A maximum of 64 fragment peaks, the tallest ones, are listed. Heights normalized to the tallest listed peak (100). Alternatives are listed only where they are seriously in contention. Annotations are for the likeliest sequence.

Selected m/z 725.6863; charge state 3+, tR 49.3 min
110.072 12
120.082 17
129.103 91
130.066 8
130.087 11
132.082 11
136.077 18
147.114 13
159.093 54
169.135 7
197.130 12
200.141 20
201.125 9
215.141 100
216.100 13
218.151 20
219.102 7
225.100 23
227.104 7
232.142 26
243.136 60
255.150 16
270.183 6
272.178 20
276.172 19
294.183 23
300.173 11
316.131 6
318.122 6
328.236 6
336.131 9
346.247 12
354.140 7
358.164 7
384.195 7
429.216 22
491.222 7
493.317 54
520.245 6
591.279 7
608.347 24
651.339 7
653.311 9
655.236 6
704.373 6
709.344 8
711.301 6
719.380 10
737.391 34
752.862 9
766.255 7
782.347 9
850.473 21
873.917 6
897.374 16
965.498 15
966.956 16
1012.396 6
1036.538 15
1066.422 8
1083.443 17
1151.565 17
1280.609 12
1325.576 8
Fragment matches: 110.072 immonium H, 120.082 immonium F, 129.103 y1-H2O, 130.087 y1-NH3, 147.114 y1, 159.093 immonium W, 200.141 y2-H2O, 201.125 y2-NH3, 215.141 a2, 218.151 y2, 225.100 internal SH, 243.136 b2, 272.178 internal WL-CO, 276.172 internal FK, 300.173 internal WL, 316.131 internal EW, 328.236 y3-H2O, 346.247 y3, 358.164 internal DIE, 429.216 b3, 493.317 y4, 520.245 internal EDFK, 608.347 y5, 709.344 y12^2, 719.380 y6-H2O, 737.391 y6, 752.862 y13^2, 850.473 y7, 873.917 y15^2, 965.498 y8, 966.956 y16^2, 1036.538 y9, 1151.565 y10, 1280.609 y11, 1325.576 b11
Interpretation: IEWLESHQ(+0.98)DADIEDFKAK (0.99)
Modifications: deamidation on Q8 | Mass error: +9.3 ppm | Matched intensity: 73% | Bond coverage: 15 of 17 | Protein: Endoplasmic reticulum chaperone BiP (HSPA5, P11021) | Location: 602-619 | Organism: Homo sapiens | Observed mass: 2174.037 Da

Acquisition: The origin of the sample is Homo sapiens. The digestion used trypsin. The method of fragmentation was HCD.